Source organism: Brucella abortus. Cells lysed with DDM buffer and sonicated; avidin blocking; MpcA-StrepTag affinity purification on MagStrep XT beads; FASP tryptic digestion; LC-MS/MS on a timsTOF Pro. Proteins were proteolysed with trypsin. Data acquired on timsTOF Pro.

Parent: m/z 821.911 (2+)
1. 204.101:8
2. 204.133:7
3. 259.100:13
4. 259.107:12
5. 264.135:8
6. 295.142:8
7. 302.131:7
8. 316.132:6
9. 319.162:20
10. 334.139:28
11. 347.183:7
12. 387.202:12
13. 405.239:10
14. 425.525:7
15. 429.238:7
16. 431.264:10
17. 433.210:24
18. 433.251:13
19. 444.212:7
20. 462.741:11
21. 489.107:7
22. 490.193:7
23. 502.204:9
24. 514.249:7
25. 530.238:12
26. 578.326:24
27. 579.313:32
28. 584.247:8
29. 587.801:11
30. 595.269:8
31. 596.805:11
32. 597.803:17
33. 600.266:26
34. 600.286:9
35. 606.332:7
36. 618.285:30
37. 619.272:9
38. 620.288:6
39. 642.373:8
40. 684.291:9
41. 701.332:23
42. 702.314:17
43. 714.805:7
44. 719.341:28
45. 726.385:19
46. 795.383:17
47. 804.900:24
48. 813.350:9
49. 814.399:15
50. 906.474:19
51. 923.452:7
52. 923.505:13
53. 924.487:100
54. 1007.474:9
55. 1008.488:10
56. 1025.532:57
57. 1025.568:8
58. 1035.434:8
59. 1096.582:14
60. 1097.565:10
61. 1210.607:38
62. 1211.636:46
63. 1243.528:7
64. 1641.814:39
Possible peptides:
#1 EFGVNATPTFFIN(+0.98)GK [95%]
Theoretical neutral mass: 1641.8039 Da
Cleavages seen: 9 of 14
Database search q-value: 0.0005
Taxon: Brucella abortus
Labelled peaks: y2 = 204.133 | b2-H2O = 259.107 | FF internal = 295.142 | y3-NH3 = 302.131 | b3-H2O = 316.132 | y3 = 319.162 | b3 = 334.139 | b4 = 433.210 | y8++ = 462.741 | y5 = 579.313 | y11-H2O++ = 596.805 | b6-H2O = 600.286 | PTFFI internal = 606.332 | b6 = 618.285 | b7-H2O = 701.332 | b7-NH3 = 702.314 | b7 = 719.341 | y6 = 726.385 | y8-H2O = 906.474 | y8 = 924.487 | y9-NH3 = 1008.488 | y9 = 1025.532 | y10 = 1096.582 | y11 = 1210.607